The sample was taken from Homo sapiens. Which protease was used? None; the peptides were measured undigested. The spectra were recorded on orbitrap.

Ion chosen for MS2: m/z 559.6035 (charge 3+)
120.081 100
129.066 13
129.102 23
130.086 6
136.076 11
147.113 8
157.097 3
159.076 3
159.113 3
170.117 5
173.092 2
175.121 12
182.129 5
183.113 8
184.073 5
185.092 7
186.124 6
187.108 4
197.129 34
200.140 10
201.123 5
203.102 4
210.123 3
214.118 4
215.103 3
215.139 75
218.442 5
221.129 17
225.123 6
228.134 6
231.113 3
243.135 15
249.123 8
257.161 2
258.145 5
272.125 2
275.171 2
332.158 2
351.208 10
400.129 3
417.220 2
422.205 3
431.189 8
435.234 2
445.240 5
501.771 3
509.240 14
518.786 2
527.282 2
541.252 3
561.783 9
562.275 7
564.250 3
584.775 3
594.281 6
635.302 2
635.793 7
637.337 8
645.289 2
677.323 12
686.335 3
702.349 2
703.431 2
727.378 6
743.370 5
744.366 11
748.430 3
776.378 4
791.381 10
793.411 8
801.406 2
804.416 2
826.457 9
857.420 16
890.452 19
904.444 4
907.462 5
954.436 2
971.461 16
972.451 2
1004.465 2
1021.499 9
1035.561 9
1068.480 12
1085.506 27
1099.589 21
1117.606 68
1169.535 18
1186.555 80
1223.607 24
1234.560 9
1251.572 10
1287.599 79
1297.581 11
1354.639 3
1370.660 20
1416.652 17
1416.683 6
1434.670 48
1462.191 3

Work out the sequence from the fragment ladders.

The precursor at m/z 559.6035 with charge 3+ has a neutral mass of 1675.789 Da.

y series | from C-terminus | start H2O + H+ (19.018):
y1 147.113: +128.095 = K
y2 275.171: +128.058 = Q
y3 422.205: +147.034 = M(+15.99)
y4 509.240: +87.035 = S
y5 637.337: +128.097 = K
y7 857.420: +220.083 = tentatively G + Y, order unknown
y8 971.461: +114.041 = N
y9 1085.506: +114.045 = N
y10 1186.555: +101.049 = T
y11 1287.599: +101.044 = T
y12 1434.670: +147.071 = F
Mass difference, last y ion to MH+: 242.13 = tentatively E + L/I, or K + N, order unknown

Together the steps give (242.13 Da)FTTNN(220.083 Da)KSM[Oxidation]QK, with each open stretch written as its mass.

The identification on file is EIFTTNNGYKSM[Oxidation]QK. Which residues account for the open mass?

Gap 242.13 -> EI (242.127)
Gap 220.083 -> GY (220.085)
Calculated mass 1675.788 Da; observed 1675.789 Da.

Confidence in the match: almost certain, 99%
Explained peaks:
147.11	y1+
275.17	y2+
422.21	y3+
509.24	y4+
637.34	y5+
857.42	y7+
971.46	y8+
1085.51	y9+
1186.56	y10+
1287.60	y11+
1434.67	y12+
243.14	b2+
129.10	y1-H2O+
130.09	y1-NH3+
257.16	y2-H2O+
258.15	y2-NH3+
445.24	y4-CH4SO+
907.46	y8-CH4SO+
954.44	y8-NH3+
1068.48	y9-NH3+
1169.54	y10-NH3+
1223.61	y11-CH4SO+
635.30	y11-H2O++
635.79	y11-NH3++
1416.65	y12-H2O+
225.12	b2-H2O+
215.14	a2+
185.09	internal TT-H2O
203.10	internal TT
221.13	internal FT-CO
231.11	internal FT-H2O
249.12	internal FT
431.19	internal TTNN
120.08	F immonium
136.08	Y immonium